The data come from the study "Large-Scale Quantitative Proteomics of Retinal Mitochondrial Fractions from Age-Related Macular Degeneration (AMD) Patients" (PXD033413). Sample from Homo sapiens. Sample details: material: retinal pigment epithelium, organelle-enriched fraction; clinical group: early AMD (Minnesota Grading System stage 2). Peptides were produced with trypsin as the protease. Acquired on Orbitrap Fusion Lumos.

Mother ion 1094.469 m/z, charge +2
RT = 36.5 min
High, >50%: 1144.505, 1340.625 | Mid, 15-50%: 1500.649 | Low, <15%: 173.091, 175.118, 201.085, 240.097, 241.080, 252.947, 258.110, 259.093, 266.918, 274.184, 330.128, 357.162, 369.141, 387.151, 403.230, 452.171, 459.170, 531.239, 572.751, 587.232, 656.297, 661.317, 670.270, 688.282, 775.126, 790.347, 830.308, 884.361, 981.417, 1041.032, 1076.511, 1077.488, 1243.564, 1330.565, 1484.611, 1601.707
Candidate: AEEEQTC(cam)PVPQEEEEEVR [0.99]
Elemental formula: C88H138N24O39S
Theoretical neutral mass: 2186.9274 Da
Share of listed intensity explained: 80%
Cleavages seen: 13 of 17
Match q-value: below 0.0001
Protein's organism: Homo sapiens
Peaks accounted for:
* 173.091 = a2
* 175.118 = y1
* 201.085 = b2
* 241.080 = int(EE-18)
* 259.093 = int(EE)
* 274.184 = y2
* 330.128 = b3
* 369.141 = int(EEQ-18)
* 387.151 = int(EEQ)
* 403.230 = y3
* 459.170 = b4
* 572.751 = y9^2
* 587.232 = b5
* 661.317 = y5
* 670.270 = b6-18
* 688.282 = b6
* 790.347 = y6
* 830.308 = b7-18
* 1144.505 = y9
* 1243.564 = y10
* 1340.625 = y11
* 1500.649 = y12
* 1601.707 = y13